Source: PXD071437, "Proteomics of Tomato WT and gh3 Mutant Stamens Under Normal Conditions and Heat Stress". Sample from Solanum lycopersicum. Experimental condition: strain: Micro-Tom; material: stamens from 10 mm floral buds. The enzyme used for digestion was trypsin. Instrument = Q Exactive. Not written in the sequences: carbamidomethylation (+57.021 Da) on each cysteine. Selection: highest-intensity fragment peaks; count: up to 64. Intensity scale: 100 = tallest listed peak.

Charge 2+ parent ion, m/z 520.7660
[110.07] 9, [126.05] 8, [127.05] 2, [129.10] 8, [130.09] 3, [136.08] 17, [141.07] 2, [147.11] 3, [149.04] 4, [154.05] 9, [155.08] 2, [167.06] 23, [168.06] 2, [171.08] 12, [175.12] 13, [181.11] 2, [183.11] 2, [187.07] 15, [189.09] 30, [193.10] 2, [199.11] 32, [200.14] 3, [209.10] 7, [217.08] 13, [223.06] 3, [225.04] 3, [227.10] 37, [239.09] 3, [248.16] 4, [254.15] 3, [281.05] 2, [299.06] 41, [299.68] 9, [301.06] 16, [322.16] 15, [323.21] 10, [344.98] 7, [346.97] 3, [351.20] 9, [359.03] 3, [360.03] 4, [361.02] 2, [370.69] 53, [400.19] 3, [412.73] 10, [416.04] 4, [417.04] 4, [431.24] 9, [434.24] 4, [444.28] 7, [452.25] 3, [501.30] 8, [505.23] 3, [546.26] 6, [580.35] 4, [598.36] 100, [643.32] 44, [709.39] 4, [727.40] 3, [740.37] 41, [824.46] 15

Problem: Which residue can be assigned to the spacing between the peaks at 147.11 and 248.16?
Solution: The peaks are 101.05 apart, matching threonine (T) with residue mass 101.05.

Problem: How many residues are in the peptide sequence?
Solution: Its length is 10 residues.

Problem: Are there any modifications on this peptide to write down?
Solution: No, nothing to report.

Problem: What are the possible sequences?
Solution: SEPEPGPVTK
Confidence in the match: 0.99

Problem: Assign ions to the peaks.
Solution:
* 129.10 = y1-H2O
* 130.09 = y1-NH3
* 147.11 = y1
* 189.09 = a2
* 217.08 = b2
* 248.16 = y2
* 254.15 = internal GPV
* 299.68 = y6^2
* 351.20 = internal PGPV
* 412.73 = y8^2
* 444.28 = y4
* 452.25 = internal PGPVT
* 501.30 = y5
* 580.35 = y6-H2O
* 598.36 = y6
* 709.39 = y7-H2O
* 727.40 = y7
* 824.46 = y8

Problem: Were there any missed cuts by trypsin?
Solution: None present.

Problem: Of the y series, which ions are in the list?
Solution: y1, y2, y4, y5, y6, y7 and y8.

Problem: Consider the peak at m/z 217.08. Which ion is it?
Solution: Identity of m/z 217.08: b2 - the first 2 residues (SE), charge 1+.